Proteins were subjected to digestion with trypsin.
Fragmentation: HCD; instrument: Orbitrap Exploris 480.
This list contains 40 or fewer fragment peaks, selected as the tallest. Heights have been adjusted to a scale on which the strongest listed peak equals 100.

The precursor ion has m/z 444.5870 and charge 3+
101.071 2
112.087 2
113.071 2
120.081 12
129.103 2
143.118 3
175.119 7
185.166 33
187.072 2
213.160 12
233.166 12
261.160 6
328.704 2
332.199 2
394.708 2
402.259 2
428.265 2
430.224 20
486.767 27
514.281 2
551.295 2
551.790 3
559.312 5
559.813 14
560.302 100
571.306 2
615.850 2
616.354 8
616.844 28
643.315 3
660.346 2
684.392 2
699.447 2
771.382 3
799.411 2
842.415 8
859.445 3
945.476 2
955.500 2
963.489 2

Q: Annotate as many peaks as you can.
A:
175.119 y1
402.259 y3
660.346 y5
394.708 y6^2
859.445 y7
430.224 y7^2
486.767 y8^2
560.302 y9^2
616.844 y10^2
213.160 b2
514.281 y4-17
643.315 y5-17
771.382 y6-17
842.415 y7-17
955.500 y8-17
551.295 y9-18^2
551.790 y9-17^2
185.166 a2
233.166 internal LF-28
261.160 internal LF
332.199 internal FLA
101.071 imm Q
112.087 imm R-17
120.081 imm F

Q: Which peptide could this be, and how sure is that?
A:
  VLFLAQEEARR (99%)

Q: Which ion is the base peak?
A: The peak at m/z 560.302 comes from y9^2, that is, the last 9 residues (FLAQEEARR), charge 2+.

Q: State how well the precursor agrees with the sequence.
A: The theoretical value, m/z 444.5859, yields a relative error of +2.6 ppm.

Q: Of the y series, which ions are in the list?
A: y1, y3, y5, y6, y7, y8, y9 and y10.

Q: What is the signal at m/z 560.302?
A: The signal at m/z 560.302 is annotated y9^2: the last 9 residues (FLAQEEARR), charge 2+.